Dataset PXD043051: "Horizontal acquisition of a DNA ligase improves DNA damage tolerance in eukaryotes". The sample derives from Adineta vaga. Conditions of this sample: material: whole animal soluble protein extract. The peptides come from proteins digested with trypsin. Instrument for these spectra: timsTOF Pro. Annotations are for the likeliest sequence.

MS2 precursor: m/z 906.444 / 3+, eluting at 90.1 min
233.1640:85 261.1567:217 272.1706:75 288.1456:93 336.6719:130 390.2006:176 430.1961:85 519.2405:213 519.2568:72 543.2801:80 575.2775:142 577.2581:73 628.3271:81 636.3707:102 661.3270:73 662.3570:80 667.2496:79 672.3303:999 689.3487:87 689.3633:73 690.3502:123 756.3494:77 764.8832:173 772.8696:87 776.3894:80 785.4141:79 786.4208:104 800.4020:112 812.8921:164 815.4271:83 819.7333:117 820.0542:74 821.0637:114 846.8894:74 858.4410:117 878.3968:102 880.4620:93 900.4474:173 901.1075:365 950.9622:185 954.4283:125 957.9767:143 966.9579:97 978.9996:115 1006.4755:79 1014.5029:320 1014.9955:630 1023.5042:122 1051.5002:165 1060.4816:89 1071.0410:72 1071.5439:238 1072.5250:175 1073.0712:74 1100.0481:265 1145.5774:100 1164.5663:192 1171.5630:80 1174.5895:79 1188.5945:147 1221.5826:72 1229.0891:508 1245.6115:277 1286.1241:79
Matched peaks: [(575.2775, "y5+"), (288.1456, "y5++"), (672.3303, "y6+ +P"), (336.6719, "y6++"), (785.4141, "y7+ +L"), (1060.4816, "y9+ +DC(cam)"), (756.3494, "y13++"), (812.8921, "y14++ +L"), (950.9622, "y16++ +YL"), (1014.9955, "y17++ +Q"), (1071.5439, "y18++ +I"), (1100.0481, "y19++ +G"), (1164.5663, "y20++ +E"), (1229.0891, "y21++ +E"), (819.7333, "y21+++"), (261.1567, "b2+ +FL"), (390.2006, "b3+ +E"), (519.2405, "b4+ +E"), (689.3487, "b6+ +GI"), (966.9579, "b16++"), (1023.5042, "b17++ +L"), (1006.4755, "y17-NH3++"), (1014.5029, "b17-H2O++"), (233.1640, "a2+"), (900.4474, "parent-H2O+++")]
Top candidate: FLEEGIQYLLSHNIDC(cam)LPP(ox)ATDR
ID confidence: 65%
Observed mass: 2716.310 Da